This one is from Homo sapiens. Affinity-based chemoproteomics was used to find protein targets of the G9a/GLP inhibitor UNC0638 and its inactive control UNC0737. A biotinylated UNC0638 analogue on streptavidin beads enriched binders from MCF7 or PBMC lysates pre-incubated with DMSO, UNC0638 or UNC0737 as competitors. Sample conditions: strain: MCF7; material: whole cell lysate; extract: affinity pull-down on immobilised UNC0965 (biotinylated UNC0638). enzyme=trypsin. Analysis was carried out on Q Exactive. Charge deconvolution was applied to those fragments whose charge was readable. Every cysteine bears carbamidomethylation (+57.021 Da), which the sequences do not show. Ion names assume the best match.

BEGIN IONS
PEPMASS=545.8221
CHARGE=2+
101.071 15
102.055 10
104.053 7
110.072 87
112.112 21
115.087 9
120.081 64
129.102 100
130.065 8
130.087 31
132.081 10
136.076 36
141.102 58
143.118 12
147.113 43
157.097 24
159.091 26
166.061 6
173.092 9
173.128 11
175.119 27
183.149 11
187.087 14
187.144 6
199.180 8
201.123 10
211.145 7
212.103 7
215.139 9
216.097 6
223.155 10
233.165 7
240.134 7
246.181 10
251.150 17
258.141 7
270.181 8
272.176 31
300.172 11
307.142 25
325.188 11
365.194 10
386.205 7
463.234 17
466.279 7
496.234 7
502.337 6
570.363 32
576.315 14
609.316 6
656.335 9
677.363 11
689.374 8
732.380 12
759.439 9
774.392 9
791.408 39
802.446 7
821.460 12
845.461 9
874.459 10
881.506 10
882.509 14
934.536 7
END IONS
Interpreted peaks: {"imm H": 110.072, "a1": 129.102, "y1-17": 130.087, "y1": 147.113, "b1": 157.097, "y2": 246.181, "b2": 270.181, "int PNI": 325.188, "int LNH": 365.194, "y5": 570.363, "b6": 732.380, "y7": 821.460, "b7": 845.461}
Candidates:
1. (carb)-ILNHPNIVK (confidence 0.90)
Modified residues: carbamylation on the N-terminus
Calculated monoisotopic mass: 1089.6295 Da